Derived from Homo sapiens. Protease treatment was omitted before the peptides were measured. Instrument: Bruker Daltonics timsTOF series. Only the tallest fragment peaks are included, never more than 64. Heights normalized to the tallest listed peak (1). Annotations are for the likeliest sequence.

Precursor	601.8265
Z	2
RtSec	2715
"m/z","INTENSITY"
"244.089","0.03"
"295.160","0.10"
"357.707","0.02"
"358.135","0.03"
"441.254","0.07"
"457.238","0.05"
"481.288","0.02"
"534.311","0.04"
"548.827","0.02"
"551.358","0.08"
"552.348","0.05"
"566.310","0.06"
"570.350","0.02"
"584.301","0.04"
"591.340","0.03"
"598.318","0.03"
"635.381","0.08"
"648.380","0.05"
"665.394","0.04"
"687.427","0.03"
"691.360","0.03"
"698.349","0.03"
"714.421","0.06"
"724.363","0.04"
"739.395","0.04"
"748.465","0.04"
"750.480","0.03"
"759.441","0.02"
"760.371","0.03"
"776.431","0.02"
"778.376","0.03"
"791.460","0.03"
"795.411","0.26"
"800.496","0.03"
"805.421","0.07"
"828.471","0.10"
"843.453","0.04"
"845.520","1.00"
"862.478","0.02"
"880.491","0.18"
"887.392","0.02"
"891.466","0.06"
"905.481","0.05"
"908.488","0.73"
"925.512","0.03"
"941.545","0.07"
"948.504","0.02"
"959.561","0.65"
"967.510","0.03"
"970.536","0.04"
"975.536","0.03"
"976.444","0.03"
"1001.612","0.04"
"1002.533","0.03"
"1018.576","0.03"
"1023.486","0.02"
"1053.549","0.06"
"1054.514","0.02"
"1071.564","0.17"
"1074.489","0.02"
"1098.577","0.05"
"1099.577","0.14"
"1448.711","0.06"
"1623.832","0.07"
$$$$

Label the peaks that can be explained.
244.09: b2+; 295.16: y2+; 358.14: b3+; 481.29: internal NPLR; 551.36: internal PLRAL; 635.38: y5+; 714.42: internal PLRALY; 724.36: b6+; 748.47: y6+; 778.38: b7-NH3+; 795.41: b7+; 828.47: y7-NH3+; 845.52: y7+; 880.49: a8+; 891.47: b8-NH3+; 908.49: b8+; 959.56: y8+; 1053.55: b9-H2O+; 1054.51: b9-NH3+; 1071.56: b9+

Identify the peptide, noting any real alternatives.
NENPLRALYL
Confidence: 0.99
Also possible: -